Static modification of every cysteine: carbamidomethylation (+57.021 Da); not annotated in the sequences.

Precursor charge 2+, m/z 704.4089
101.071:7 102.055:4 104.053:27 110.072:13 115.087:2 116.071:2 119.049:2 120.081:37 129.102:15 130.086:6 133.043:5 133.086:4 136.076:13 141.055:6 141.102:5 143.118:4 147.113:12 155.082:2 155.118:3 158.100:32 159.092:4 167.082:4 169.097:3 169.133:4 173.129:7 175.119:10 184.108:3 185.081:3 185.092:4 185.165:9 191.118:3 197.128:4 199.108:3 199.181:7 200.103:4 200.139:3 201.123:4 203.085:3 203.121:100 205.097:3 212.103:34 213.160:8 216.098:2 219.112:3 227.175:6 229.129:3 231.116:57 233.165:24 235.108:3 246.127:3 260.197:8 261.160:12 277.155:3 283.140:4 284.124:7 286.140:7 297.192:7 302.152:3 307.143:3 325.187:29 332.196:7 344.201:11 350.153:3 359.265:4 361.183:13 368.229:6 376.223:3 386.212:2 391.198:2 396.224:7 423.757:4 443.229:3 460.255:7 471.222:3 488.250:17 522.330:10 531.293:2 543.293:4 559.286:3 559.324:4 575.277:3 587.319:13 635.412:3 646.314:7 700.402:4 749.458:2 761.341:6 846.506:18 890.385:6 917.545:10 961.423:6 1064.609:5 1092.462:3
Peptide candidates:
* MVLFAPNIYVLK (0.99)
Modifications: none; Formula: C69H110N14O15S; Intensity explained: 66%; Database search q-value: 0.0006; Cleavage: one end was not made by the enzyme
Marked peaks: 147.113 y1, 260.197 y2, 359.265 y3, 522.330 y4, 635.412 y5, 749.458 y6, 846.506 y7, 423.757 y7++, 917.545 y8, 1064.609 y9, 231.116 b2, 344.201 b3, 129.102 y1-H2O, 130.086 y1-NH3, 203.121 a2, 141.102 int AP-CO, 169.097 int AP, 184.108 int PN-CO, 185.165 int VL-CO, 191.118 int FA-CO, 212.103 int PN, 213.160 int VL, 219.112 int FA, 233.165 int LF-CO, 261.160 int LF, 277.155 int IY, 283.140 int APN, 325.187 int PNI, 332.196 int LFA, 376.223 int IYV, 391.198 int NIY, 396.224 int APNI, 488.250 int PNIY, 587.319 int PNIYV, 700.402 int PNIYVL, 104.053 imm. M, 120.081 imm. F, 136.076 imm. Y

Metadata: The sample was taken from Rattus norvegicus. The study defines the protein composition of scent marks deposited by female rats and compares it with voided urine and clitoral gland extracts to identify the tissue origin of scent proteins. Samples come from Brown Norway and Wistar Han laboratory females and from wild-caught females, and were analysed by label-free quantitative proteomics. Conditions of this sample: method: nanoLC-MS/MS, data-dependent acquisition, label-free. Proteolysis: trypsin.